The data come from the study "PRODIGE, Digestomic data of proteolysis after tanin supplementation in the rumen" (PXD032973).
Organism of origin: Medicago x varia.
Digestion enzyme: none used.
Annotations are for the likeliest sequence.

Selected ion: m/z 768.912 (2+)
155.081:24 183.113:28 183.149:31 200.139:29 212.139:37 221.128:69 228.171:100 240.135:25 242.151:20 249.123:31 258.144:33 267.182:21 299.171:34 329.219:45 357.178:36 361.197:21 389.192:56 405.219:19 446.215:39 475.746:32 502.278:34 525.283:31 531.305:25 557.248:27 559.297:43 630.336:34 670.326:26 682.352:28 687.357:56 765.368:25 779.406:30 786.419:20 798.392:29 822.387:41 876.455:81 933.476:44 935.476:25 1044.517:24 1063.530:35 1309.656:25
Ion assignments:
y6: 682.352
y7 +P: 779.406
y8 +P: 876.455
y9 +G: 933.476
y12 +TFQ: 1309.656
b2 +VK: 228.171
b3 +T: 329.219
b10(2+): 525.283
y3-H2O: 357.178
y10-NH3: 1044.517
int. GIQ: 299.171
int. GPPH: 389.192
int. PPHGI: 502.278
int. PPHGIQ: 630.336
Likeliest peptide: VKTFQGPPHGIQVE - 0.99
Mods: none | Molecular formula: C70H109N19O20 | Theoretical neutral mass: 1535.8096 Da | Bond coverage: 7 of 13 | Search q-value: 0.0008 | Measured neutral mass: 1535.809 Da | Residues whose order the peaks leave open: V1-K2, F4-Q5, H9-G10, I11-E14